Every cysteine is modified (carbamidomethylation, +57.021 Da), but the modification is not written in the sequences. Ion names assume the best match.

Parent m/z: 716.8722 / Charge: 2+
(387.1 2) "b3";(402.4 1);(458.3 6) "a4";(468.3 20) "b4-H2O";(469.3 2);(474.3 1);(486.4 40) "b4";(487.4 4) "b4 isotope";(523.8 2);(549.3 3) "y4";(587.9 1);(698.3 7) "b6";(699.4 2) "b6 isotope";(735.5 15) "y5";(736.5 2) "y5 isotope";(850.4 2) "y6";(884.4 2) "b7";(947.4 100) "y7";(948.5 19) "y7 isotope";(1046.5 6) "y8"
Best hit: (-17.03)-QFKVPDWFLNR (99%)
Modifications: cyclisation to pyroglutamate on the N-terminus
Monoisotopic mass: 1431.7299 Da
Matched intensity: 97%
Backbone bonds with an ion: 5 of 10
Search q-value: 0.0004

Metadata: The sample analysed here came from Oryza sativa. Experimental condition: material: undifferentiated cultured cells; extract: tryptic digest. Digestion was done with trypsin. Acquisition was done on LTQ Orbitrap. Fragments were measured at unit resolution, so match them within 0.5 m/z.